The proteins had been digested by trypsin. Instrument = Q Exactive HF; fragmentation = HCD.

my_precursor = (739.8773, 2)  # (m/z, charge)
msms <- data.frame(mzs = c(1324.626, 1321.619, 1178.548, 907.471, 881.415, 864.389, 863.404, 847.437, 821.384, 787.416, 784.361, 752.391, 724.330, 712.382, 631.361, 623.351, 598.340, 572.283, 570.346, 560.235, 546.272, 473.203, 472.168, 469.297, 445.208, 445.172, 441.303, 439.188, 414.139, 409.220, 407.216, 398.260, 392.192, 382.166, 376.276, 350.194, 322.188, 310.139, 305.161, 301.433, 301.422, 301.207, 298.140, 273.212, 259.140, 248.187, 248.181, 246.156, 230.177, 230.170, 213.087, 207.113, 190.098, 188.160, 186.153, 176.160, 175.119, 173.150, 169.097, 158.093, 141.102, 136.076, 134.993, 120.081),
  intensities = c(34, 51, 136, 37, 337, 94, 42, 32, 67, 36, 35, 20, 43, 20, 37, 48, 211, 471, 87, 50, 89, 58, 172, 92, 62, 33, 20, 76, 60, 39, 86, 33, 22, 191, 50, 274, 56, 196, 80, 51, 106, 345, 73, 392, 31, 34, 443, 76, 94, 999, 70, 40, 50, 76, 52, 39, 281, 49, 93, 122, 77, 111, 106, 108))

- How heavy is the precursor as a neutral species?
  Using (m/z − 1.00728) × 2, the mass is 1477.740 Da.

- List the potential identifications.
  [TMT6plex]-APAEPPDYSFR (very strong, 99%)

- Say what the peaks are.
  {"120.081": "F immonium", "136.076": "Y immonium", "141.102": "internal PA-CO", "158.093": "y1-NH3", "169.097": "internal PA", "175.119": "y1", "213.087": "internal PD", "230.170": "cleaved tag", "273.212": "a1", "298.140": "internal PAE", "301.207": "b1", "305.161": "y2-NH3", "310.139": "internal PPD", "322.188": "y2", "392.192": "y3-NH3", "398.260": "b2", "409.220": "y3", "441.303": "a3", "469.297": "b3", "473.203": "internal PPDY", "560.235": "internal PPDYS", "570.346": "a4", "572.283": "y4", "598.340": "b4", "784.361": "y6", "863.404": "y7-H2O", "864.389": "y7-NH3", "881.415": "y7", "907.471": "b7", "1178.548": "y10"}